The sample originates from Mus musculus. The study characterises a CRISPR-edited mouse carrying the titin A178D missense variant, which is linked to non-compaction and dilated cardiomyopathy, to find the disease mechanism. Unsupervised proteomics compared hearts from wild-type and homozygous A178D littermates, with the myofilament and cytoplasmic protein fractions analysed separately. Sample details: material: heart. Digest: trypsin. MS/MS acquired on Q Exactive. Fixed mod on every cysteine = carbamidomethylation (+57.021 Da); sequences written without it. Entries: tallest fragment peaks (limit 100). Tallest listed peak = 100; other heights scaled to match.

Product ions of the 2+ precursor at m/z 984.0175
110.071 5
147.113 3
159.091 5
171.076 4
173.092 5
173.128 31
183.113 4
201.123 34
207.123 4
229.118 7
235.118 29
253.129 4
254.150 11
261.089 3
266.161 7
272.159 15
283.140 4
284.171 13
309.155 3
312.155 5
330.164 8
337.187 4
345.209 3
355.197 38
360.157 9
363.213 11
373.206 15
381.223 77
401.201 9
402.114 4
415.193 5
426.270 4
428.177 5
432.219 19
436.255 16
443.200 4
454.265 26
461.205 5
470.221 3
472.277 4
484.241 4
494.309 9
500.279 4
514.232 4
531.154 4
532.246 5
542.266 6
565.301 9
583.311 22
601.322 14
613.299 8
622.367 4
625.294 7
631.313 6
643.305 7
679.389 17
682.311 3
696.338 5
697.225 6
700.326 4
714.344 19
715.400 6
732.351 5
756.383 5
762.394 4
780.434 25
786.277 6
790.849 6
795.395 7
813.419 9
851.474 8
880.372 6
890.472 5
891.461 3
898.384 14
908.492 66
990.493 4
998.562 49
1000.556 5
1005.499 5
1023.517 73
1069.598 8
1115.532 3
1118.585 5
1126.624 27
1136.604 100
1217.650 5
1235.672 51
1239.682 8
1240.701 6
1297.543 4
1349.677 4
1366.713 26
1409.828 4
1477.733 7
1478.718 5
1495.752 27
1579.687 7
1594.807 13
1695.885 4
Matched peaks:
y1 147.113
y2 284.171
y3 381.223
y4 494.309
y5 622.367
y6 679.389
y7 780.434
y8 851.474
y9 908.492
y10 1023.517
y11 1136.604
y12 1235.672
y13 1366.713
y14 1495.752
y15 1594.807
y16 1695.885
b2 201.123
b3 272.159
b4 373.206
b5 472.277
b6 601.322
b7 732.351
y2-H2O 266.161
y3-H2O 363.213
y9-H2O 890.472
y9-NH3 891.461
y10-H2O 1005.499
y11-H2O 1118.585
y12-H2O 1217.650
y13-NH3 1349.677
y14-H2O 1477.733
y14-NH3 1478.718
b2-H2O 183.113
b3-H2O 254.150
b4-H2O 355.197
b5-H2O 454.265
b6-H2O 583.311
b7-H2O 714.344
b8-H2O 813.419
a2 173.128
internal AT 173.092
internal PH-CO 207.123
internal VE 229.118
internal PH 235.118
internal EM 261.089
internal TVE-H2O 312.155
internal TVE 330.164
internal VEM 360.157
internal ATVE 401.201
internal TVEM 461.205
Imm-H 110.071
Plausible peptides:
- SIATVEMVIDGATGQLPHK - very strong
Molecular formula: C85H143N23O28S
Explained intensity: 72%
Bond coverage: 17 of 18
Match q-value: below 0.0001
Protein match: Titin (Ttn, A2ASS6)
Protein positions: 233-251
Species: Mus musculus
Observed mass: 1966.020 Da